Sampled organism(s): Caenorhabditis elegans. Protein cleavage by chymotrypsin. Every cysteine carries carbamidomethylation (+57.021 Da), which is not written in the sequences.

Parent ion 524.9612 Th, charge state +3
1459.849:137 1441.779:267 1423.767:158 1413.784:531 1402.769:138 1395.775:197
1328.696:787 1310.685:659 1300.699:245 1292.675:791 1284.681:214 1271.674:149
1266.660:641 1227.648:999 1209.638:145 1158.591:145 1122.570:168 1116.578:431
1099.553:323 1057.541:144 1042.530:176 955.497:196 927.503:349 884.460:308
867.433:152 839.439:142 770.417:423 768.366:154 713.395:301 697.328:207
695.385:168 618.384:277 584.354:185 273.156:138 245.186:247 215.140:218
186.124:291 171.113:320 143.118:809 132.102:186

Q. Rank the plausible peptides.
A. AVERKEGNASGKTLL
Confidence: 99%
Lower-ranked matches: -

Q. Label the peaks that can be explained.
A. 132.102 = y(1), 143.118 = a(2), 171.113 = b(2), 186.124 = internal-GK, 215.140 = internal-TL, 245.186 = y(2), 273.156 = internal-SGK, 584.354 = b(5), 618.384 = y(6), 695.385 = b(6)-H2O, 713.395 = b(6), 770.417 = b(7), 867.433 = b(8)-NH3, 884.460 = b(8), 927.503 = a(9), 955.497 = b(9), 1042.530 = b(10), 1099.553 = b(11), 1209.638 = b(12)-H2O, 1227.648 = b(12), 1300.699 = a(13), 1310.685 = b(13)-H2O, 1328.696 = b(13), 1402.769 = y(13), 1413.784 = a(14), 1423.767 = b(14)-H2O, 1441.779 = b(14)